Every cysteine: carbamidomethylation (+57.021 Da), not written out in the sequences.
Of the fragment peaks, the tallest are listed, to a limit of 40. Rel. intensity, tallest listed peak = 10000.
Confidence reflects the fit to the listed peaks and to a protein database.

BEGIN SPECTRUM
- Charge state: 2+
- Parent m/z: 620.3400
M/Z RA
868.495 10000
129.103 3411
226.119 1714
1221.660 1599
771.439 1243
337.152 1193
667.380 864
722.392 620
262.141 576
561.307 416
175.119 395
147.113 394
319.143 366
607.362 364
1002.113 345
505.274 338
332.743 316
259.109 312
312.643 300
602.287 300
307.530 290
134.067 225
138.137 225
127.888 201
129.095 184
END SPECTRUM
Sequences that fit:
#1 ENKPPLWLDK [0.99]
Modifications: none; Chemical formula: C58H90N14O16; Calculated mass: 1238.6659 Da; Precursor error: -0.4 ppm; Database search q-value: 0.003; Taxon: Trichoplusia ni; Order taken from the database: E1-K3, P5-L6, W7-L8
Annotated peaks:
* 147.113 = y1 +K
* 262.141 = y2 +D
* 561.307 = y4 +WL
* 771.439 = y6 +PL
* 868.495 = y7 +P
* 129.103 = y1-H2O
* 607.362 = internal PPLWL
* 722.392 = internal PPLWLD

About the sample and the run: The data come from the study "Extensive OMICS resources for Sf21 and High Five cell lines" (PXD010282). Organisms in this study: Spodoptera frugiperda and Trichoplusia ni. Recorded for this sample: strain: High Five; material: cells; extract: tryptic peptides, high pH reversed-phase prefractionated; method: MaxQuant Andromeda peak list, HCD FTMS. The protease here was trypsin. Fragment m/z values are singly charged equivalents where a charge could be assigned, and as recorded otherwise.